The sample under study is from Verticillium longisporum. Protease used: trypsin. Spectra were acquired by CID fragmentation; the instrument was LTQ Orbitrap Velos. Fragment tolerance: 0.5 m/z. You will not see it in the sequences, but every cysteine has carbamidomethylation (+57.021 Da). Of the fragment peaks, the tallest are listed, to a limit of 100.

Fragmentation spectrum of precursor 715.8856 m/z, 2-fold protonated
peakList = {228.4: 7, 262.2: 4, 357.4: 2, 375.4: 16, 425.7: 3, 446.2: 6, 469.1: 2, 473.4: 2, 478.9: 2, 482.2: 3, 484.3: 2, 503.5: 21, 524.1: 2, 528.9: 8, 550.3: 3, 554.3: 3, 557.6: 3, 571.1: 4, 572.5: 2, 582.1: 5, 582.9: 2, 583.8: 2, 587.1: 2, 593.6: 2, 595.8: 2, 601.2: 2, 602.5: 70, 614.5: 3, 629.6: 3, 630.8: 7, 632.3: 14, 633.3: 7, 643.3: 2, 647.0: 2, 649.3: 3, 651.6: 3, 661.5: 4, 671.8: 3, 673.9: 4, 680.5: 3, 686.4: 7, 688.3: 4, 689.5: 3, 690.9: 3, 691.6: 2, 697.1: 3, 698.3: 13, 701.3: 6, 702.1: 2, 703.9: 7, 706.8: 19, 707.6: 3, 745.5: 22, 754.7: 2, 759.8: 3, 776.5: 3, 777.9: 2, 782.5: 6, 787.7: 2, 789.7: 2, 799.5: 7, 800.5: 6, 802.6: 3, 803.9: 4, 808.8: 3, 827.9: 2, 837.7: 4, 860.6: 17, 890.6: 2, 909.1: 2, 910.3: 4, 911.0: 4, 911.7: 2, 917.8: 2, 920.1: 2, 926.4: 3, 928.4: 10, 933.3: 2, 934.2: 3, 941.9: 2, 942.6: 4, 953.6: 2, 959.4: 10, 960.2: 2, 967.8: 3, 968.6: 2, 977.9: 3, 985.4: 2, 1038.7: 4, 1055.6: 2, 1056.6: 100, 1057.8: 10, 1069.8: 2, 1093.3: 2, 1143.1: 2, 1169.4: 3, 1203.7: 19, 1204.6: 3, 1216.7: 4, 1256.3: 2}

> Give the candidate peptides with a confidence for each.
{"LNFPVDLEGTVAR": "99%"}

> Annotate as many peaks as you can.
y(10) 1056.6 | y(11)^2 602.5 | y(7) 745.5 | y(5) 503.5 | prec-18^2 706.8 | y(11) 1203.7 | y(8) 860.6 | b(3) 375.4 | y(6) 632.3 | y(9) 959.4 | y(10)+i 1057.8 | b(8) 928.4 | y(6)+i 633.3 | b(7) 799.5 | b(6) 686.4 | b(7)-17 782.5 | y(4) 446.2 | y(9)-17 942.6 | y(10)-18 1038.7 | y(11)+i 1204.6 | b(5)-17 554.3 | y(9)+i 960.2

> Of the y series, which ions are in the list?
y4, y5, y6, y7, y8, y9, y10 and y11.

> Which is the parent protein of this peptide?
WSC domain-containing protein (BN1708_013787, A0A0G4LNY1), residues 223 to 235 (shared; other genes: 1).

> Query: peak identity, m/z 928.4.
That's b(8) at m/z 928.4, in other words the first 8 residues (LNFPVDLE), charge 1+.